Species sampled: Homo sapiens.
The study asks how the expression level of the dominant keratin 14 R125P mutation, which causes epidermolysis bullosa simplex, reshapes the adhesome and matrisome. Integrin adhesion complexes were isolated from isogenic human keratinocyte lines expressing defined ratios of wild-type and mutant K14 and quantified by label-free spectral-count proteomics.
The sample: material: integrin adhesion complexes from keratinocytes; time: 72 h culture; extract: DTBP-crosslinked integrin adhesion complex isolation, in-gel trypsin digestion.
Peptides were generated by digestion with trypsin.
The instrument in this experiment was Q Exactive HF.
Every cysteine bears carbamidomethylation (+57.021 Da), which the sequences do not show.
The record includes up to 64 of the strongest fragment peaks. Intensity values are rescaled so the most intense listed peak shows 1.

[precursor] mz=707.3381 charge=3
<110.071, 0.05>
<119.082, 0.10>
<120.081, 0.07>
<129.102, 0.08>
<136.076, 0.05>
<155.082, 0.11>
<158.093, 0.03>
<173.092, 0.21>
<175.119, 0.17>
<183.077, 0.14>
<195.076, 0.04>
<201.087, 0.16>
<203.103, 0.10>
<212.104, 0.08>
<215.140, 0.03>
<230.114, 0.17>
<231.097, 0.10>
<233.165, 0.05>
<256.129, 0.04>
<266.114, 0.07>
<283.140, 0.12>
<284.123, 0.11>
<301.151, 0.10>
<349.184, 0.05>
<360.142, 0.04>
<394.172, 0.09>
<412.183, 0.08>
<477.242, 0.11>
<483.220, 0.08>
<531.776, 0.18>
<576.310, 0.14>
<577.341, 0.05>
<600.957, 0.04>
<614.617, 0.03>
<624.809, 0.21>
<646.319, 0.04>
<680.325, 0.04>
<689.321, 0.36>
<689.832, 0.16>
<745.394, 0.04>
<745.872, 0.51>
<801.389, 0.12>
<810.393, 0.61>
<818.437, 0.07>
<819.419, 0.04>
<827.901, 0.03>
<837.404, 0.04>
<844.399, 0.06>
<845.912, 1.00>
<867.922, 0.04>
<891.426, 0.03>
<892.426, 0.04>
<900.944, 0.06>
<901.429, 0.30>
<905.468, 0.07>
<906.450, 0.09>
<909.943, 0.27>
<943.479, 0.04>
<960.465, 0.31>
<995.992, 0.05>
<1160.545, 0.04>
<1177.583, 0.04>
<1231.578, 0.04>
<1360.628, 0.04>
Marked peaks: 175.12 (y1 +R), 819.42 (y6), 906.45 (y7 +S), 531.78 (y8(2+) +R), 1177.58 (y9 +D), 624.81 (y10(2+) +A), 745.87 (y12(2+) +IE), 810.39 (y13(2+) +E), 845.91 (y14(2+) +A), 909.94 (y15(2+) +Q), 960.47 (y16(2+) +T), 995.99 (y17(2+) +A), 201.09 (b2 +EA), 158.09 (y1-17), 1160.55 (y9-17), 1231.58 (y10-17), 1360.63 (y11-17), 680.33 (y11-18(2+)), 837.40 (y14-17(2+)), 900.94 (y15-18(2+)), 901.43 (y15-17(2+)), 183.08 (b2-18), 284.12 (b3-18), 412.18 (b4-18), 483.22 (b5-18), 173.09 (a2), 212.10 (internal TQ-18), 230.11 (internal TQ), 283.14 (internal ATQ-18), 301.15 (internal ATQ), 110.07 (imm H), 136.08 (imm Y)
Peptide call: EATQAEIEADRSYQH[+15.9949]SLR 0.70